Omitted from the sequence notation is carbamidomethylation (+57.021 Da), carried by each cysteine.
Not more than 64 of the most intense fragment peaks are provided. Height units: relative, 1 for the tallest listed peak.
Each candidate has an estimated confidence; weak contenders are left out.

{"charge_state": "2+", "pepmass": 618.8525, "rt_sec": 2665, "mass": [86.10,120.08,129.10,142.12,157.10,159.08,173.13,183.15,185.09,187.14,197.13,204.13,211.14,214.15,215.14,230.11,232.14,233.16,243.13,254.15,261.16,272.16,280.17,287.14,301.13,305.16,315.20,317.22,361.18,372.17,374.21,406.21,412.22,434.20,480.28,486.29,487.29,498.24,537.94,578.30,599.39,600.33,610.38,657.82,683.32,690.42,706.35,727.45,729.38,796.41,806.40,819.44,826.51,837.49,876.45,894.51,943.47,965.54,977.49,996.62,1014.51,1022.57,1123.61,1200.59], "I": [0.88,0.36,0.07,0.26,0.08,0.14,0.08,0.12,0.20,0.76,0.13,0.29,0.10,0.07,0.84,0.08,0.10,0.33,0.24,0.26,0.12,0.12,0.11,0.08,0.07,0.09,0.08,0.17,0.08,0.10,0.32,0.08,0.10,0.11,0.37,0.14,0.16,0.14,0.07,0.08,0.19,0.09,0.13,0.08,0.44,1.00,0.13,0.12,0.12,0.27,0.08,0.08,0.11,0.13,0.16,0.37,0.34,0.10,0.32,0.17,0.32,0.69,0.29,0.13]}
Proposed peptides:
1) ITGAGFPIYIGK (confidence 50%)
2) ITGAGFPLYIGK (confidence 50%)
The sequence fits with Ile and with Leu.
Peak identities under the best match:
* 204.13 = y2
* 317.22 = y3
* 480.28 = y4
* 690.42 = y6
* 837.49 = y7
* 894.51 = y8
* 965.54 = y9
* 1022.57 = y10
* 1123.61 = y11
* 215.14 = b2
* 272.16 = b3
* 129.10 = y1-H2O
* 197.13 = b2-H2O
* 254.15 = b3-H2O
* 187.14 = a2
* 159.08 = internal TG
* 183.15 = internal PI-CO
* 211.14 = internal PI
* 230.11 = internal TGA
* 287.14 = internal TGAG
* 374.21 = internal PIY
* 487.29 = internal PIYI
* 86.10 = L/I immonium
* 120.08 = F immonium
Likely interfering peptide: QLGLVQPITLR, 2+, precursor 619.38. Ions: y5 599.39, y6 727.45, y7 826.51, y9 996.62

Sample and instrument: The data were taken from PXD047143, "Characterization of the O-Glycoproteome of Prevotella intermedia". Material from Prevotella intermedia ATCC 25611 = DSM 20706 was analysed. The sample: strain: ATCC 25611. The peptides come from proteins digested with trypsin. Spectra from Orbitrap Fusion Lumos.